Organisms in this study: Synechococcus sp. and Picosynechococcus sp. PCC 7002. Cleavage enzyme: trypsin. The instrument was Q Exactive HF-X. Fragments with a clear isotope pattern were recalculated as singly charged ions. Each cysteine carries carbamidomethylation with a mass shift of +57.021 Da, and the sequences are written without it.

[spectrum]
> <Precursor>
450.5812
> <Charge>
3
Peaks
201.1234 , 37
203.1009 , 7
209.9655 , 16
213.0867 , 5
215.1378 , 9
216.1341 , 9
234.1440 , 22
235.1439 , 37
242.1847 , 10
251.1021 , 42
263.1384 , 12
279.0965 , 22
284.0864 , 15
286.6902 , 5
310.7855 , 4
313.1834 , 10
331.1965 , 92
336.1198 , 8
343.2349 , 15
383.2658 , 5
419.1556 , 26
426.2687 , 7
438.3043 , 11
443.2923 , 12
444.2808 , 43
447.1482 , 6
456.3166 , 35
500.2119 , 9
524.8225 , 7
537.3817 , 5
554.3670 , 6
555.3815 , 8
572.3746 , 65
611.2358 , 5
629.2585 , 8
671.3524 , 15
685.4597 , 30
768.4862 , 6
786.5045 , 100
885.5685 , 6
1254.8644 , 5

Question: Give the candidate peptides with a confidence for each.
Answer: EGDYVTIKLPSK (0.99)

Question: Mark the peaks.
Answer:
internal VT: 201.1234
internal TI: 215.1378
y2-H2O: 216.1341
y2: 234.1440
internal YV-CO: 235.1439
internal IK: 242.1847
internal DY-CO: 251.1021
internal YV: 263.1384
internal DY: 279.0965
b3-H2O: 284.0864
y5^2: 286.6902
y3-H2O: 313.1834
y3: 331.1965
internal GDY: 336.1198
y6^2: 343.2349
y4-H2O: 426.2687
y8^2: 443.2923
y4: 444.2808
b4-H2O: 447.1482
internal TIKL: 456.3166
y9^2: 524.8225
y5-H2O: 554.3670
y5: 572.3746
y6: 685.4597
y7: 786.5045
y8: 885.5685

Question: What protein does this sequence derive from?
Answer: Large ribosomal subunit protein uL2 (rplB, B1XJT6, Picosynechococcus sp.), residues 168 to 179.

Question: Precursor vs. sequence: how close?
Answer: Theoretical m/z = 450.5819, thus error = -1.5 ppm.

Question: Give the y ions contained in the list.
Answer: y2, y3, y4, y5, y6, y7, y8 and y9.